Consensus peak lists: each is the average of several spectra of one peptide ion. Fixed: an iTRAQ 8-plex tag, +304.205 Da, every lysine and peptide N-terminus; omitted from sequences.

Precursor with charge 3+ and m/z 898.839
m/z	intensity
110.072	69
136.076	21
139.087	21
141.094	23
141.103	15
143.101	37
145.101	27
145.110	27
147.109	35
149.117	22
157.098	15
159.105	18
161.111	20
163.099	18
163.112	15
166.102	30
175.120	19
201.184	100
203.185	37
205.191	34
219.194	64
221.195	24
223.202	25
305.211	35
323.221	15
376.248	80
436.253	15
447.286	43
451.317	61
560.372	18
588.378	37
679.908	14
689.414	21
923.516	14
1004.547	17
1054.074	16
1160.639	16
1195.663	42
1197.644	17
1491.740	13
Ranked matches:
1. AAIEYAIANDRDSVTLVHK	high
PTMs: only the fixed ones
Theoretical neutral mass: 2693.4962 Da
Cleavages seen: 9 of 18
Source protein: Isocitrate dehydrogenase [NADP] (icd, P08200)
Location: 212-230
Protein's organism: Escherichia coli
Residues whose order the peaks leave open: Y5-A6, I7-D10, R11-L16
Annotation:
110.072	69	imm. H
136.076	21	imm. Y
139.087	21	unassigned
141.094	23	unassigned
141.103	15	unassigned
143.101	37	unassigned
145.101	27	unassigned
145.110	27	unassigned
147.109	35	unassigned
149.117	22	unassigned
157.098	15	unassigned
159.105	18	unassigned
161.111	20	unassigned
163.099	18	unassigned
163.112	15	unassigned
166.102	30	unassigned
175.120	19	unassigned
201.184	100	unassigned
203.185	37	unassigned
205.191	34	unassigned
219.194	64	unassigned
221.195	24	unassigned
223.202	25	unassigned
305.211	35	whole tag
323.221	15	unassigned
376.248	80	b1
436.253	15	unassigned
447.286	43	b2
451.317	61	y1
560.372	18	b3
588.378	37	y2
679.908	14	y9^2+
689.414	21	b4
923.516	14	b6
1004.547	17	b16^2+
1054.074	16	b17^2+
1160.639	16	unassigned
1195.663	42	unassigned
1197.644	17	unassigned
1491.740	13	unassigned

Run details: Origin (species): Escherichia coli. Spectra were acquired by HCD fragmentation.